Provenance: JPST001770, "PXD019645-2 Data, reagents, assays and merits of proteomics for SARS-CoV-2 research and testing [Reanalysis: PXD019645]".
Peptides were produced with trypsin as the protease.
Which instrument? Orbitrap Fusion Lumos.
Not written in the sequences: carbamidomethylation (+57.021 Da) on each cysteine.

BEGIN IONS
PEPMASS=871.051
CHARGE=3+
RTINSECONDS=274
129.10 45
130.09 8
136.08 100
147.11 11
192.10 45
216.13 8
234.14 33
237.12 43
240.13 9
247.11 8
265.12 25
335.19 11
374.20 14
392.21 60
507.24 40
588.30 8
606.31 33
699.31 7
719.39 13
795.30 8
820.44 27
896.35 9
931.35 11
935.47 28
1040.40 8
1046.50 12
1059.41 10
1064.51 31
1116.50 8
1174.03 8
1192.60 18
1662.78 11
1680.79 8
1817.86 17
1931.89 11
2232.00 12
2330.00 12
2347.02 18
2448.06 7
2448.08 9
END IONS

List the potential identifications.
YTDGDQNHQSGSEKEDTIVDGTSK
Confidence: 0.99

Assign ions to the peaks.
129.10 = y1-H2O | 130.09 = y1-NH3 | 136.08 = imm(Y) | 147.11 = y1 | 216.13 = y2-H2O | 234.14 = y2 | 237.12 = a2 | 247.11 = b2-H2O | 265.12 = b2 | 335.19 = y3 | 374.20 = y4-H2O | 392.21 = y4 | 507.24 = y5 | 588.30 = y6-H2O | 606.31 = y6 | 719.39 = y7 | 820.44 = y8 | 896.35 = b16++ | 931.35 = b8 | 935.47 = y9 | 1046.50 = y10-H2O | 1059.41 = b9 | 1064.51 = y10 | 1116.50 = y21++ | 1192.60 = y11 | 1662.78 = y16-H2O | 1680.79 = y16 | 1817.86 = y17 | 1931.89 = y18 | 2232.00 = y21 | 2330.00 = y22-NH3 | 2347.02 = y22 | 2448.08 = y23

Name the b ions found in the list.
b2, b8, b9 and b16.

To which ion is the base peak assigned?
Peak m/z 136.08 -> imm(Y): the immonium ion of tyrosine.

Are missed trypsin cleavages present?
Yes; the enzyme missed 1, after K14.